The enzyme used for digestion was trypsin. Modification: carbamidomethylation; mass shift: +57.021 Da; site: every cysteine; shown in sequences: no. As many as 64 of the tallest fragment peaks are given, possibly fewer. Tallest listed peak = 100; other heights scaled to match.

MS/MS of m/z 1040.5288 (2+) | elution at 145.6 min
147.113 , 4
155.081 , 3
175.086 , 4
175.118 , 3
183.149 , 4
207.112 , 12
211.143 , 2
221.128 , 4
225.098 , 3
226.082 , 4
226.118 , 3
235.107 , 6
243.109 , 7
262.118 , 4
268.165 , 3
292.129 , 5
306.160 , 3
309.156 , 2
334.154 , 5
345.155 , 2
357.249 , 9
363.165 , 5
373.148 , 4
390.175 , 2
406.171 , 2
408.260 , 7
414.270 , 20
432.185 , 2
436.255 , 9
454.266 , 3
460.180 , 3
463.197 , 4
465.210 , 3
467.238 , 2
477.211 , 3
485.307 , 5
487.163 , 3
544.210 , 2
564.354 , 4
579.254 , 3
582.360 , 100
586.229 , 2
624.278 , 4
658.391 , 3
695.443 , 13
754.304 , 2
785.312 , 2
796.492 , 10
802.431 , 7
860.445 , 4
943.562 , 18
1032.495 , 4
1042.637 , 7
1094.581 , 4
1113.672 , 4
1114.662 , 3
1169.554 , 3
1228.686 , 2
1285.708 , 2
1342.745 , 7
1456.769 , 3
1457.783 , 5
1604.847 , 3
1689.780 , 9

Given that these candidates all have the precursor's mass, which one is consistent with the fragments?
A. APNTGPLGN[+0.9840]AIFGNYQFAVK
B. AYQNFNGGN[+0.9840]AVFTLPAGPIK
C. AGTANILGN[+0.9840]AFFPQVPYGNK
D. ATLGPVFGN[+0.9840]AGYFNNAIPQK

Candidate B: AYQNFNGGN[+0.9840]AVFTLPAGPIK.

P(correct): 0.98
Ion assignments:
- 147.113: y1
- 155.081: int GP
- 183.149: int LP-CO
- 207.112: a2
- 211.143: int LP
- 226.118: int PAG
- 235.107: b2
- 243.109: int QN
- 262.118: int NF
- 268.165: int GPI
- 292.129: int YQ
- 345.155: b3-H2O
- 357.249: y3
- 363.165: b3
- 390.175: int QNF
- 406.171: int YQN
- 414.270: y4
- 436.255: int PAGPI
- 460.180: b4-NH3
- 477.211: b4
- 485.307: y5
- 582.360: y6
- 624.278: b5
- 695.443: y7
- 796.492: y8
- 802.431: y16 2+
- 943.562: y9
- 1042.637: y10
- 1113.672: y11
- 1228.686: y12
- 1285.708: y13
- 1342.745: y14
- 1456.769: y15
- 1457.783: y15 iso1